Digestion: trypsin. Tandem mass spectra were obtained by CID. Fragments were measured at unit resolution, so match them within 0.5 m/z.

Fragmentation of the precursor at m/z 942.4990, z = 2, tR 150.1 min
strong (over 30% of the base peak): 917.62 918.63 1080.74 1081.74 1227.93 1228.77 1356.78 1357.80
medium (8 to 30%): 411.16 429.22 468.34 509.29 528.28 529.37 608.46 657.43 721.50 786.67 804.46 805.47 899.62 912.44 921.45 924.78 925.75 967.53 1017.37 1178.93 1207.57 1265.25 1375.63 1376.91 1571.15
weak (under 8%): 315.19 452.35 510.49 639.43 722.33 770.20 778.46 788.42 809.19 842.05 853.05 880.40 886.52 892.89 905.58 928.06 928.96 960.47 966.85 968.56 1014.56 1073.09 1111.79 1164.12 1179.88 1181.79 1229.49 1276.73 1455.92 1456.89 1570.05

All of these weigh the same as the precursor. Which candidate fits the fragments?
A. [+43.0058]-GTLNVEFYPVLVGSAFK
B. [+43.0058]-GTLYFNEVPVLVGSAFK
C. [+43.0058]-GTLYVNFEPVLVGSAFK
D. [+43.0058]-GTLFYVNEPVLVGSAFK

Answer: A, [+43.0058]-GTLNVEFYPVLVGSAFK. How many b and y ions does each candidate match? 21 for A, 13 for B, 13 for C and 13 for D.

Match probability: 85%
Annotation:
b_3 315.19
y_8++ or b_4-H2O 411.16
b_4 429.22
y_4 452.35
y_5 509.29
y_5 isotope 510.49
b_5 528.28
b_5 isotope 529.37
y_6 608.46
b_6-H2O 639.43
b_6 657.43
y_7 721.50
b_7 804.46
b_7 isotope 805.47
y_15++ 842.05
y_9-H2O 899.62
y_9 917.62
y_9 isotope 918.63
b_8 967.53
b_8 isotope 968.56
y_10 1080.74
y_10 isotope 1081.74
y_11 1227.93
b_11 1276.73
y_12 1356.78
b_12-H2O 1357.80
y_13 1455.92
y_13 isotope 1456.89